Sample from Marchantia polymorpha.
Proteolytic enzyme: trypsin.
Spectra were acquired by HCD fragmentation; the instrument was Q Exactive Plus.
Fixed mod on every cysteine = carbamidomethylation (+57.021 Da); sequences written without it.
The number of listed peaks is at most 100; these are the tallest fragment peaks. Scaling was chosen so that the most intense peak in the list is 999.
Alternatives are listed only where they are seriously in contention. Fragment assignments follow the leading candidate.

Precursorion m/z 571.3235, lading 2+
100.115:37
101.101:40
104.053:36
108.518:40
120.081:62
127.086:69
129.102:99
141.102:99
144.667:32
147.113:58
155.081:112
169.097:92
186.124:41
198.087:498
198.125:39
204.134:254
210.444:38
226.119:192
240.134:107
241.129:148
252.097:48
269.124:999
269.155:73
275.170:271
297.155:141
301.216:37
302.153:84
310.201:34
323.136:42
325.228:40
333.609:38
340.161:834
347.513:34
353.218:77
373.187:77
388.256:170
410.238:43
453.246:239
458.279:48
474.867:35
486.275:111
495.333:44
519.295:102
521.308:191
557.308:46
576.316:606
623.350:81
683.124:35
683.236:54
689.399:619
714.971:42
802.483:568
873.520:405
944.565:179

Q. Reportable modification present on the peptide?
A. Yes. To report: carbamylation on the N-terminus.

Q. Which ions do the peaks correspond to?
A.
ion	m/z
imm. M	104.053
y1-H2O	129.102
int(PA-CO)	141.102
y1	147.113
int(PA)	169.097
y2-H2O	186.124
b2	198.087
y2	204.134
int(PAA)	240.134
a3	241.129
b3	269.124
y3	275.170
int(IGM)	302.153
b4	340.161
int(PAAL)	353.218
int(GMLA)	373.187
y4	388.256
b5	453.246
y5	519.295
y11++	521.308
y6	576.316
b7	623.350
y7	689.399
y8	802.483
y9	873.520
y10	944.565

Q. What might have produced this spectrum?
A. [+43.0058]-GPAALIGMLAGK
ID confidence: probable, 90%

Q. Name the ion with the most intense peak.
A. The peak at m/z 269.124 is b3: the first 3 residues (GPA), charge 1+.

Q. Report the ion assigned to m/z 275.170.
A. m/z 275.170 is due to y3, that is, the last 3 residues (AGK), charge 1+.

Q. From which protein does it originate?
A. Enoyl reductase (ER) domain-containing protein (Mp_1g20080, A0AAF6AS50), residues 378 to 389 (not unique: other genes encoding it, 1).